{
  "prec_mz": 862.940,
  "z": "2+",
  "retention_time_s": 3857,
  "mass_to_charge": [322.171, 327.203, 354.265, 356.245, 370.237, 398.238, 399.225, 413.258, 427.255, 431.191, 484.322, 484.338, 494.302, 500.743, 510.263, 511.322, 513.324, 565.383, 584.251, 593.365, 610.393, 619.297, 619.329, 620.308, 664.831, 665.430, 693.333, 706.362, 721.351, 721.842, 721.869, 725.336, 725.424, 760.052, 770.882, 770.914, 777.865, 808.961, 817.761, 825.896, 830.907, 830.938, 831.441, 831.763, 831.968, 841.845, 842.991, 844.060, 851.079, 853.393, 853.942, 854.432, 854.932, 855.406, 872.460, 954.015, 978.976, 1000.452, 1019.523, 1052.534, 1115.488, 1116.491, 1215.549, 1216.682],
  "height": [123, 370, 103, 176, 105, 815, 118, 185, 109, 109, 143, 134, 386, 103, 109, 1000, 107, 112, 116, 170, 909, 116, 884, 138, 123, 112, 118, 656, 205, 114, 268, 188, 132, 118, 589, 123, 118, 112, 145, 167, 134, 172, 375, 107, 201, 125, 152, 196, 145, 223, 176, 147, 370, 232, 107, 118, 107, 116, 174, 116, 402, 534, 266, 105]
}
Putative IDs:
1) ALVNLVDFM[Oxidation]SPSIM[Oxidation]R (prob. 99%)
Mods: oxidation on M9 and oxidation on M14 | Elemental formula: C75H125N19O23S2 | From protein: Phospholipase B1, membrane-associated (PLB1, A0A3Q1LV96) | Location: 898-912 | Organism: Bos taurus
Peak labels:
327.203 internal LVN
398.238 b4
494.302 b5-NH3
511.322 b5
593.365 b6-NH3
610.393 b6
619.329 y5
706.362 y6
721.351 y12 2+
725.424 b7
770.882 y13 2+
830.938 precursor-CH4SO 2+
853.393 y7
853.942 precursor-H2O 2+
854.432 precursor-NH3 2+
1000.452 y8
1019.523 b9
1115.488 y9
1116.491 y9 iso1

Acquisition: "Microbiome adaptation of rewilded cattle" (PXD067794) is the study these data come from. This one is from Bos taurus. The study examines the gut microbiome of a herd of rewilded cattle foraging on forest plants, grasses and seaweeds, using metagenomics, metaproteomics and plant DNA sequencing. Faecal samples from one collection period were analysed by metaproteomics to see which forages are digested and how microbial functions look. For digestion, trypsin was used. These spectra were measured on timsTOF Pro.